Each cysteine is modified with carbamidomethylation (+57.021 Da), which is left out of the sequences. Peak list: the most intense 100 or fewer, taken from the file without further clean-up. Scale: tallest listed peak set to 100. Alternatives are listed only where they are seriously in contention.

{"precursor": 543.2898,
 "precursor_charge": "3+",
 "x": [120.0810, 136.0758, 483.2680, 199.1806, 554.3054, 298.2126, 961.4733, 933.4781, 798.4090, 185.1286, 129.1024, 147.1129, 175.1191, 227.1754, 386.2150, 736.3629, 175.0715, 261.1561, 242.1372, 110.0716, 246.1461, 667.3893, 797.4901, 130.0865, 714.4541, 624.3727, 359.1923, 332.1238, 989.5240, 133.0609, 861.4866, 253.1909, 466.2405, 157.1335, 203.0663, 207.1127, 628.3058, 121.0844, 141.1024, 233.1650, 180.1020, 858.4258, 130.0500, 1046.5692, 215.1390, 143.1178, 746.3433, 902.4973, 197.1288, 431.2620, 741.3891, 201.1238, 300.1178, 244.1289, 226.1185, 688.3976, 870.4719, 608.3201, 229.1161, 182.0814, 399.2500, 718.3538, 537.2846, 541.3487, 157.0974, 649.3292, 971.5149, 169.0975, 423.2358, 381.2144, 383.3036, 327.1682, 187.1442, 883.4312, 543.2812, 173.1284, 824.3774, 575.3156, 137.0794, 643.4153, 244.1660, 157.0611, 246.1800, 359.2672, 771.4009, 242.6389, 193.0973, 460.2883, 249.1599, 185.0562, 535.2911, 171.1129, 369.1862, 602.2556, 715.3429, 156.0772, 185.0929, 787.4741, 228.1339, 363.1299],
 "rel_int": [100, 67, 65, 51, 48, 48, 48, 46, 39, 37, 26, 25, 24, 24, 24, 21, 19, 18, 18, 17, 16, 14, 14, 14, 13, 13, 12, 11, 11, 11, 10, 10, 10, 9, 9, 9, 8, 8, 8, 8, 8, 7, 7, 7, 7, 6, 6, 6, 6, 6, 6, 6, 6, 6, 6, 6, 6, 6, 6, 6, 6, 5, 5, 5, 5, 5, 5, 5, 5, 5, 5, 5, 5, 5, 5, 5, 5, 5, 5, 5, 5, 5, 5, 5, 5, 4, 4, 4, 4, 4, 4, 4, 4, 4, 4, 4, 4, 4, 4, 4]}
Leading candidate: GGLRDELGYIAPPNR
How sure: very high
Modified residues: none
Formula: C71H114N22O22
Monoisotopic mass: 1626.8478 Da
Matched intensity: 34%
Bond coverage: 9 of 14
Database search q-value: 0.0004
Order taken from the database: G1-L3, R4-E6, P13-N14
Peak labels: 136.0758 immonium Y, 137.0794 immonium Y M+1, 175.1191 y1, 228.1339 b3, 242.1372 y4^2, 242.6389 y4^2 M+1, 369.1862 y3-17, 386.2150 y3, 466.2405 y4-17, 483.2680 y4, 537.2846 p-18^3, 554.3054 y5, 628.3058 b6, 667.3893 y6, 741.3891 b7, 798.4090 b8, 933.4781 a9, 961.4733 b9

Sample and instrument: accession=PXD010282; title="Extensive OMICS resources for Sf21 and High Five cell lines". Organisms in this study: Spodoptera frugiperda and Trichoplusia ni. Recorded for this sample: strain: Sf21; material: cells; extract: tryptic peptides, high pH reversed-phase prefractionated; method: MaxQuant Andromeda peak list, HCD FTMS. Digestion was done with trypsin. Where isotope peaks gave a fragment's charge, it was converted to its singly charged m/z.